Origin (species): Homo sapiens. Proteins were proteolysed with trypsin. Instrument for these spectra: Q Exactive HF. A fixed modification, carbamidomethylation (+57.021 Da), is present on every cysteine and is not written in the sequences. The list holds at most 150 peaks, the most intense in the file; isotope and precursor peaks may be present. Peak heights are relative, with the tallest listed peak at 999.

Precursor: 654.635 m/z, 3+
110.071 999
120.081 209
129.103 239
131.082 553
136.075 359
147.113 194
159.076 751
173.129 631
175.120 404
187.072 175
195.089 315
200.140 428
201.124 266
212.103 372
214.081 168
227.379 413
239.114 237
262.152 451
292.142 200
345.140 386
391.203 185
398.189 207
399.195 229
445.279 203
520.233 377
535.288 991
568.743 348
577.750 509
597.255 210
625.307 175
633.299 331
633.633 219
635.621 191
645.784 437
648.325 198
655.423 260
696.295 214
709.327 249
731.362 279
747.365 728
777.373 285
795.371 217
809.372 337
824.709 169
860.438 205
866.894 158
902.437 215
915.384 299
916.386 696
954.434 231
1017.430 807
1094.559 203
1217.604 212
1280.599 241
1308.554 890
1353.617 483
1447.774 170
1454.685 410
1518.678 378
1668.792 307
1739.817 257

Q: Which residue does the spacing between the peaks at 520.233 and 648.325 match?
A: Difference 128.092, in line with lysine (K) (residue mass 128.095).

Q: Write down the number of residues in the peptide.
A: It has 17 residues.

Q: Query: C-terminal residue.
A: Arginine, i.e. R.

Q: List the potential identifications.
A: GTADVTHDLQEM[Oxidation]KEESR
Certainty: near certain, 99%
Close rivals: nothing close

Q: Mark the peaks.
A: imm H = 110.071, a2 = 131.082, b2 = 159.076, y1 = 175.120, b3-H2O = 212.103, y2 = 262.152, b4 = 345.140, y6²⁺ = 398.189, y4 = 520.233, precursor-CH4SO³⁺ = 633.299, precursor-CH4SO³⁺ isotope = 633.633, y5 = 648.325, y11²⁺ = 709.327, y6 = 795.371, y13²⁺ = 809.372, y14²⁺ = 866.894, y10 = 1280.599, y12-CH4SO = 1454.685, y12 = 1518.678, y14-CH4SO = 1668.792, y15-CH4SO = 1739.817

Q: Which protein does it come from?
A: Solute carrier family 2, facilitated glucose transporter member 1 (SLC2A1, P11166), residues 233 to 249.

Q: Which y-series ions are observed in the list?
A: y1, y2, y4, y5, y6, y10, y11, y12, y13 and y14.

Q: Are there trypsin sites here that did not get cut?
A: Yes: after K13 (1 in all).

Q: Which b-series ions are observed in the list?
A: b2 and b4.